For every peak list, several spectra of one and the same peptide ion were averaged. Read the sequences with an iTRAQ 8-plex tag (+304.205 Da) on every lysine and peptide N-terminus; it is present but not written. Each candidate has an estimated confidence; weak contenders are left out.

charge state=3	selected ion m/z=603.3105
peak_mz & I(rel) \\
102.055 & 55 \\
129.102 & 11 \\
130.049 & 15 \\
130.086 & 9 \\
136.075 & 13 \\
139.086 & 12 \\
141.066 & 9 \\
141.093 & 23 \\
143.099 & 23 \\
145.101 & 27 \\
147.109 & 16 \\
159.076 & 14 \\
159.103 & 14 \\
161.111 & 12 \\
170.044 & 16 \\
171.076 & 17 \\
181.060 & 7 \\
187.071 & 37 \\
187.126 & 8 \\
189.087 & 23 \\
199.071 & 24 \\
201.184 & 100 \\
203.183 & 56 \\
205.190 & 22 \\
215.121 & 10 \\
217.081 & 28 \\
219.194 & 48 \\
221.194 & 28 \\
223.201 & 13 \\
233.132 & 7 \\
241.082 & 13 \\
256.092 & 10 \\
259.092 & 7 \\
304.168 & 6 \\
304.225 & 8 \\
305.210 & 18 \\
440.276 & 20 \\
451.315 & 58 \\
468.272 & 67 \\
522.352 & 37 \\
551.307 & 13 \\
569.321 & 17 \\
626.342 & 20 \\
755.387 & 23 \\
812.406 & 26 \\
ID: YTGEGESEEAK
P(correct): 99%
Modified residues: only the fixed ones
Chemical formula: C63[13C]14H122N18[15N]2O29
Intensity explained: 35%
Order not shown by the fragments: E6-E9
Peak identities: 468.27 b1, 451.32 y1, 102.06 immonium E, 522.35 y2, 812.41 b5, 755.39 b4, 626.34 b3, 440.28 a1, 305.21 cleaved tag, 569.32 b2, 136.08 immonium Y, 551.31 b2-H2O

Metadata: The specimen is from Arabidopsis thaliana. Fragmentation used: HCD.